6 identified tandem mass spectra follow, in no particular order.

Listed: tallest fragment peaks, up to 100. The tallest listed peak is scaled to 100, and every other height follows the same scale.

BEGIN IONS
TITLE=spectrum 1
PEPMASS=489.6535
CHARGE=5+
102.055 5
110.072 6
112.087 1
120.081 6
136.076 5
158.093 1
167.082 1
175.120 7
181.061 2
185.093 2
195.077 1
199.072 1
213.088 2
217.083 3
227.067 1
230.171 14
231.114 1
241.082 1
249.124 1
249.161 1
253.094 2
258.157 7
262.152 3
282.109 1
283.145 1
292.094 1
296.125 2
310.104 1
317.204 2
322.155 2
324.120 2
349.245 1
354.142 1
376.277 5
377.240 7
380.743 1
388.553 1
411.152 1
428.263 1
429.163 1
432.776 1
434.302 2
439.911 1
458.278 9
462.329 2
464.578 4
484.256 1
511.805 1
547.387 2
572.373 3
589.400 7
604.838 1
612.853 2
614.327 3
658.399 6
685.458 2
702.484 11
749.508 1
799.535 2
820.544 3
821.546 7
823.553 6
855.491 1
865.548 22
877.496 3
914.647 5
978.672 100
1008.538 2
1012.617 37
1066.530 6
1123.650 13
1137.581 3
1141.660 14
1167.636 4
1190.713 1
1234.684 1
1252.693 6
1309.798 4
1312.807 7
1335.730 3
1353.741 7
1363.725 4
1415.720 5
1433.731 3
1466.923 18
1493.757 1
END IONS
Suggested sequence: LRGTADVTHDLQEMK[+229.1629]EESR
Est. probability: 90%
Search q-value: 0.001
Order not shown by the fragments: L1-T4, A5-D6, V7-H9, L11-Q12, K15-E17
Ion assignments: immonium E at 102.055 | immonium H at 110.072 | immonium R-NH3 at 112.087 | y1-NH3 at 158.093 | y1 at 175.120 | tag ion at 230.171 | y2 at 262.152 | b4 at 428.263 | b6 at 614.327 | y5 at 877.496 | y6 at 1008.538 | b10 at 1066.530 | y7 at 1137.581 | y10 at 1493.757

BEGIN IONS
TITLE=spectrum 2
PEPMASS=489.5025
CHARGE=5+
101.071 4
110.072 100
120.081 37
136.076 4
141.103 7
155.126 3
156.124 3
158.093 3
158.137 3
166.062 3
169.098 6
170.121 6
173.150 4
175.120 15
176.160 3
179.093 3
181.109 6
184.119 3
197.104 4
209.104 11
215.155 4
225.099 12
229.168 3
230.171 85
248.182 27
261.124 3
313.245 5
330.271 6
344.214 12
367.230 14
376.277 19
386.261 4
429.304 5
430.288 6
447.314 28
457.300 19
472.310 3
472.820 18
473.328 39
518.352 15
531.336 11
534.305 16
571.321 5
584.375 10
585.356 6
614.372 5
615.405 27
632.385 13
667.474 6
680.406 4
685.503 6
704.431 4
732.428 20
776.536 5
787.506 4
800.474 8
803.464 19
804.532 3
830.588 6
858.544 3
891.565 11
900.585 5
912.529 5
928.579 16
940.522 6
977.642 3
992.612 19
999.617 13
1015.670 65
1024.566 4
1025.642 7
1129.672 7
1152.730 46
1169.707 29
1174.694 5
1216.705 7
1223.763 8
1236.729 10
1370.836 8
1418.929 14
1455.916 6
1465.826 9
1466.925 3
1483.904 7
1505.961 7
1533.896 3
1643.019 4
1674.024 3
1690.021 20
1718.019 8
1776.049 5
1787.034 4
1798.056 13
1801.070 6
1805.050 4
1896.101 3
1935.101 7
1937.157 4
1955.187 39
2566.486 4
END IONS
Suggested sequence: [+229.1629]-LSTTPAHSPVLK[+229.1629]HPAAK[+229.1629] selected as M+1
Est. probability: 99%
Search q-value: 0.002
Order not shown by the fragments: L1-S2, P5-A6, P9-H13
Ion assignments: immonium H at 110.072 | tag ion at 230.171 | y1 at 376.277 | y2-H2O at 429.304 | b2 at 430.288 | y2 at 447.314 | y3 at 518.352 | b3 at 531.336 | b4-H2O at 614.372 | y4 at 615.405 | b4 at 632.385 | int. PVLK[+229.1629] at 667.474 | b6 at 800.474 | int. PVLK[+229.1629]H at 804.532 | b8 at 1024.566 | y9 at 1418.929 | y10 at 1505.961 | y11 at 1643.019

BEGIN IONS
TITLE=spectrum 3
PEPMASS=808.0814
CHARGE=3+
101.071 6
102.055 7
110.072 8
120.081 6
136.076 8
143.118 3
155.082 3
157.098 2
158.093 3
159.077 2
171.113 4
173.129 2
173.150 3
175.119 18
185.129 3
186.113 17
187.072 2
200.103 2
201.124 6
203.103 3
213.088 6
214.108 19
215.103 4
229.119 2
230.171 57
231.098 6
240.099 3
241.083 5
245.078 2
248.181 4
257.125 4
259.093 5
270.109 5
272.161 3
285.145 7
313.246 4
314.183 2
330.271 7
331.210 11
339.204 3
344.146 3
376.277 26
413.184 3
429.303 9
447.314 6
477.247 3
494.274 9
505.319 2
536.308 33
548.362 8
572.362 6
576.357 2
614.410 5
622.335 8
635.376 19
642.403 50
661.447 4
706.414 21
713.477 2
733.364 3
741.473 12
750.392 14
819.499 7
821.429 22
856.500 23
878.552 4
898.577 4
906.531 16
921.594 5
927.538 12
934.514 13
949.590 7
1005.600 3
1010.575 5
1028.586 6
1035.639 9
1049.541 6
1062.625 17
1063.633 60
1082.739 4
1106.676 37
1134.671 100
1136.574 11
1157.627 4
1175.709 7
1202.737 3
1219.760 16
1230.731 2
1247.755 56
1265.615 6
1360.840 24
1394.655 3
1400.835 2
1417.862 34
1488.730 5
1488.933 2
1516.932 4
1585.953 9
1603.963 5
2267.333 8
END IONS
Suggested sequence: [+229.1629]-LAK[+100.0160]VDATEESDLAQQYGVR
Est. probability: 90%
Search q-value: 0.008
Order not shown by the fragments: L1-K3, G17-V18
Ion assignments: immonium Q at 101.071 | immonium E at 102.055 | immonium Y at 136.076 | y1-NH3 at 158.093 | y1 at 175.119 | tag ion at 230.171 | y3-NH3 at 314.183 | y3 at 331.210 | y4-NH3 at 477.247 | y4 at 494.274 | a3 at 614.410 | y5 at 622.335 | b3 at 642.403 | a4 at 713.477 | y6-NH3 at 733.364 | b4 at 741.473 | y6 at 750.392 | y7 at 821.429 | b5 at 856.500 | b6 at 927.538 | y8 at 934.514 | b7-H2O at 1010.575 | b7 at 1028.586 | y9 at 1049.541 | y10 at 1136.574 | b8 at 1157.627 | y11 at 1265.615 | y12 at 1394.655 | b11 at 1488.730

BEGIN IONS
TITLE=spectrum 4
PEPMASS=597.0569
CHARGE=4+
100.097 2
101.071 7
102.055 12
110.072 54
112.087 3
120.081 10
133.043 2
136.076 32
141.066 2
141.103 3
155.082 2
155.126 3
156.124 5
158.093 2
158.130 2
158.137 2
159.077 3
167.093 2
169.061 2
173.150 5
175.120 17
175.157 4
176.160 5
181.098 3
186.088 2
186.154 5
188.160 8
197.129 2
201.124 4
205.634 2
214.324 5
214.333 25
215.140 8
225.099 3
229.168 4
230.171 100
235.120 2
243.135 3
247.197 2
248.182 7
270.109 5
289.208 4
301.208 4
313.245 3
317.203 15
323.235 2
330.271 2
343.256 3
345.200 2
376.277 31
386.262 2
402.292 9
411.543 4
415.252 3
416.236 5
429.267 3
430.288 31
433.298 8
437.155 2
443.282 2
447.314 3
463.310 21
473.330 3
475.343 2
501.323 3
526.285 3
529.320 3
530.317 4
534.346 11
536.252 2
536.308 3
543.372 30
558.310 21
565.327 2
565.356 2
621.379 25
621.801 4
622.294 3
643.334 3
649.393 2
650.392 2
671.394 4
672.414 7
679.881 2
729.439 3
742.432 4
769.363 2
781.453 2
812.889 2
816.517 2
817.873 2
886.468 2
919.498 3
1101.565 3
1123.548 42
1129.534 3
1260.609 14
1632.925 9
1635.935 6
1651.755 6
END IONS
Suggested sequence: [+229.1629]-SLLEGQEDHYNNLSASK[+229.1629] plus a sodium ion in place of a proton (+21.982 Da), site not determined
Est. probability: 90%
Ion assignments: immonium Q at 101.071 | immonium E at 102.055 | immonium H at 110.072 | immonium Y at 136.076 | int. SA-H2O at 141.066 | int. GQ-CO at 158.093 | int. SA at 159.077 | int. GQ at 186.088 | int. LS at 201.124 | int. LE-CO at 215.140 | tag ion at 230.171 | int. LE at 243.135 | a1 at 289.208 | b1 at 317.203 | y1 at 376.277 | a2 at 402.292 | b2 at 430.288 | y2 at 463.310 | y3 at 534.346 | b3 at 543.372 | y4 at 621.379 | b9-H2O²⁺ at 621.801 | b9-NH3²⁺ at 622.294 | b4 at 672.414 | b5 at 729.439 | b11²⁺ at 769.363 | b12-NH3²⁺ at 817.873 | b8 at 1123.548 | b9 at 1260.609 | b12 at 1651.755

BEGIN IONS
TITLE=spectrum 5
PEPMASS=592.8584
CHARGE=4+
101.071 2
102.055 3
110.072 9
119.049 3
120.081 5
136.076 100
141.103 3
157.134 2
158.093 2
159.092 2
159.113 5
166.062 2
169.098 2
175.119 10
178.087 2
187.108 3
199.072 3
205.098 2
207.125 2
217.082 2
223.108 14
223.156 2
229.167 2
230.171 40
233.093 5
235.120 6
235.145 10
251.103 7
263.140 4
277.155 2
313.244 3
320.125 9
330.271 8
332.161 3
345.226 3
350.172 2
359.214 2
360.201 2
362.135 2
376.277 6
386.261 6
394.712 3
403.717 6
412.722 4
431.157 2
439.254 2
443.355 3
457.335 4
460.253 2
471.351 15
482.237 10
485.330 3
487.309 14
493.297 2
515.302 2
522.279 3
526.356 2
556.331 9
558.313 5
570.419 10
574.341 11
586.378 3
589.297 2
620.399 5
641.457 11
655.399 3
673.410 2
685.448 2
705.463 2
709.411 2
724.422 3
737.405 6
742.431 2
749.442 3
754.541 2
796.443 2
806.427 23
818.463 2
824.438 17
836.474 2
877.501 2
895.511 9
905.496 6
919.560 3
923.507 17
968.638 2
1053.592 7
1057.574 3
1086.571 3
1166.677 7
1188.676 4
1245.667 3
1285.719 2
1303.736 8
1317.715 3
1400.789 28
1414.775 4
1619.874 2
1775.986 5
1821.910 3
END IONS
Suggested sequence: K[+229.1629]LVAIVDPHIK[+229.1629]VDSGYR
Est. probability: 85%
Competing matches: [+229.1629]-KLVAIVDPHIK[+229.1629]VDSGYR (confidence 10%)
Positional isomers that this scan does not fully resolve.
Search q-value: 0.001
Order not shown by the fragments: K1-L2, V6-D7, K11-D13, S14-Y16
Ion assignments, assuming the first: immonium H at 110.072 | immonium Y at 136.076 | y1-NH3 at 158.093 | y1 at 175.119 | tag ion at 230.171 | a1 at 330.271 | a2 at 443.355 | b2 at 471.351 | y4 at 482.237 | b3 at 570.419 | b4 at 641.457 | int. IK[+229.1629]VD at 685.448 | int. PHIK[+229.1629] at 705.463 | b5 at 754.541 | int. PHIK[+229.1629]VD at 919.560 | b7 at 968.638 | y7 at 1053.592 | y8 at 1166.677 | y9-H2O at 1285.719 | y9 at 1303.736 | y10 at 1400.789

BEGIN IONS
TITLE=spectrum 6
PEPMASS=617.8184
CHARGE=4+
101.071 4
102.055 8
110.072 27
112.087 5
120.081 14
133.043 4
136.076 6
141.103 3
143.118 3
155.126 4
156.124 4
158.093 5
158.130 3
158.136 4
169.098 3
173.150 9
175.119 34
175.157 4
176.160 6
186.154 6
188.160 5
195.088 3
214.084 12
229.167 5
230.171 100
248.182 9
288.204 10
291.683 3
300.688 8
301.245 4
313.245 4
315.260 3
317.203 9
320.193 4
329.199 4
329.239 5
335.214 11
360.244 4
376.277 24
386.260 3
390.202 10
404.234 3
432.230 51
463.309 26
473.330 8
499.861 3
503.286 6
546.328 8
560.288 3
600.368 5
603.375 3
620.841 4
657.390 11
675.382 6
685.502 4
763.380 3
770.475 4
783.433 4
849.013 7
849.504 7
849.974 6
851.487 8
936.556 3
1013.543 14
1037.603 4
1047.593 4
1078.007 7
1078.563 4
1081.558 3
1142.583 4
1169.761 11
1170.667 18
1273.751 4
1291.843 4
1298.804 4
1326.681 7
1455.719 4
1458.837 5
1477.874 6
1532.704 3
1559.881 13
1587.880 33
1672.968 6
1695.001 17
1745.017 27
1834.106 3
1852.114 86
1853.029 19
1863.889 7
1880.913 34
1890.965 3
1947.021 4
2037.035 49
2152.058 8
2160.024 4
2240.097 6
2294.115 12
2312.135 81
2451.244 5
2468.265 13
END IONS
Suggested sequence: [+229.1629]-SN[+0.9840]FK[+229.1629]TC[+57.0215]EESSFC[+57.0215]K[+229.1629]R
Est. probability: 99%
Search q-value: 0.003
Order not shown by the fragments: F3-K4, C6-E7, S9-K13
Ion assignments: immonium E at 102.055 | immonium R-NH3 at 112.087 | immonium F at 120.081 | immonium C(cam) at 133.043 | y1-NH3 at 158.093 | y1 at 175.119 | tag ion at 230.171 | b1 at 317.203 | a2 at 404.234 | b2 at 432.230 | y3-NH3 at 675.382 | b4 at 936.556 | y6 at 1013.543 | b5 at 1037.603 | y7 at 1142.583 | b7 at 1326.681 | b8 at 1455.719 | y10 at 1532.704 | y12 at 2037.035 | y13 at 2152.058 | parent at 2468.265

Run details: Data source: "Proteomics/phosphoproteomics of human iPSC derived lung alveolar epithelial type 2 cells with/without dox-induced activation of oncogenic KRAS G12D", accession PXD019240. Organism: Homo sapiens. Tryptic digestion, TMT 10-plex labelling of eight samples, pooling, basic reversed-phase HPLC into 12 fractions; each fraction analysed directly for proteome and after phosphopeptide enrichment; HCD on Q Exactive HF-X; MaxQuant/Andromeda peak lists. enzyme=trypsin. Instrument of acquisition: Q Exactive HF-X. Charge deconvolution was applied to those fragments whose charge was readable.